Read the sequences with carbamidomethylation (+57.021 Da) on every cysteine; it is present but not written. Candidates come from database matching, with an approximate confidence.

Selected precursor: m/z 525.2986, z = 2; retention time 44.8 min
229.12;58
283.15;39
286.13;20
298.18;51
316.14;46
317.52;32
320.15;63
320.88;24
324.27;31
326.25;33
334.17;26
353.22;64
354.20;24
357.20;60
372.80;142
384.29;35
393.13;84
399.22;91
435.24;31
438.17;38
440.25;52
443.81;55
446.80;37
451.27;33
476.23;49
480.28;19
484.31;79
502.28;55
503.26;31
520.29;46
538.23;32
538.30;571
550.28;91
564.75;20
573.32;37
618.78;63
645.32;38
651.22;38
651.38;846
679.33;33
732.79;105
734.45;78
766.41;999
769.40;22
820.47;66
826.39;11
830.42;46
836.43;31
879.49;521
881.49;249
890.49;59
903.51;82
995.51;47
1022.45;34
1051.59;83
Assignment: GLIDLSLYR
P(correct): 90%
Chemical formula: C48H80N12O14
Share of listed intensity explained: 57%
Cleavages seen: 5 of 8
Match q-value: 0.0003
Organism: Flavobacterium johnsoniae
Fragment ions: 229.12 is int. ID | 399.22 is b4+ | 440.25 is y7++ | 451.27 is y3+ | 520.29 is y4-H2O+ | 538.30 is y4+ | 651.38 is y5+ | 766.41 is y6+ | 879.49 is y7+

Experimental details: The specimen is from Flavobacterium johnsoniae. The digest was prepared with trypsin. The experiment used timsTOF Pro as its mass spectrometer.